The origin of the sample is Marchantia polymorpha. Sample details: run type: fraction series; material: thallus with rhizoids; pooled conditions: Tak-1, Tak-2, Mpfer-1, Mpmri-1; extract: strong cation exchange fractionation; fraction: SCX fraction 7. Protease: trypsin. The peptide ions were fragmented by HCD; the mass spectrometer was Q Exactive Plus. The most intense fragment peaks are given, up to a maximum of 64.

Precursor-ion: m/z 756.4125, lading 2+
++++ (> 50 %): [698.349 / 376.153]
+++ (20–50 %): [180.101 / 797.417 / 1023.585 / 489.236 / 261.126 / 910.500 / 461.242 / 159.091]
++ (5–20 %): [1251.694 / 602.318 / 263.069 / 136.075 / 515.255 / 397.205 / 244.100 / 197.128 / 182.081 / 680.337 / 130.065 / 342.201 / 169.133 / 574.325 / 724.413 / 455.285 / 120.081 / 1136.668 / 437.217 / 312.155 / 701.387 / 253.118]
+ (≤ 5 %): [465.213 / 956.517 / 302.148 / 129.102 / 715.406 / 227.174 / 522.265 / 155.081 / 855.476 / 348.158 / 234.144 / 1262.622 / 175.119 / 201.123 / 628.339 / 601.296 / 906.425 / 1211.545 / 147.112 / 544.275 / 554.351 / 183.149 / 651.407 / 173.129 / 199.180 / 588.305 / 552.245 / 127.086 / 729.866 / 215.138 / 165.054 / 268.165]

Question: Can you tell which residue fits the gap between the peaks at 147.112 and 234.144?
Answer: Taking the difference yields 87.032, in agreement with serine (S), residue mass 87.032.

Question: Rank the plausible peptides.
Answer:
1. IM[+15.9949]DILIVPGFYSK, probability 0.99

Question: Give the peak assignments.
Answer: y1 (147.112), y2 (234.144), y3 (397.205), y4 (544.275), y5 (601.296), y6 (698.349), y7 (797.417), y8 (910.500), y9 (1023.585), y10 (1136.668), y11 (1251.694), b2 (261.126), b3 (376.153), b4 (489.236), b5 (602.318), b6 (715.406), y1-H2O (129.102), y6-H2O (680.337), b2-CH4SO (197.128), b3-CH4SO (312.155), b6-CH4SO (651.407), a3 (348.158), a4 (461.242), a5 (574.325), precursor-CH4SO 2+ (724.413), internal PG-CO (127.086), internal PG (155.081), internal IL-CO (199.180), internal IL (227.174), internal M[+15.9949]D (263.069), internal PGF (302.148), internal DIL (342.201), internal DILI (455.285), internal PGFY (465.213), internal PGFYS (552.245), Imm-F (120.081), Imm-Y (136.075)

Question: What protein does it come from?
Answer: O-methyltransferase domain-containing protein (Mp_5g06850, A0AAF6BFQ5), residues 77 to 89; number of other genes with the same peptide: 2.

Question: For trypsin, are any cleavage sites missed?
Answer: No missed cleavages.

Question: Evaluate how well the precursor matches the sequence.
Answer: The computed m/z is 756.4125; the error is therefore -0.1 ppm.

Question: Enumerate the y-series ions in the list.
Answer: y1, y2, y3, y4, y5, y6, y7, y8, y9, y10 and y11.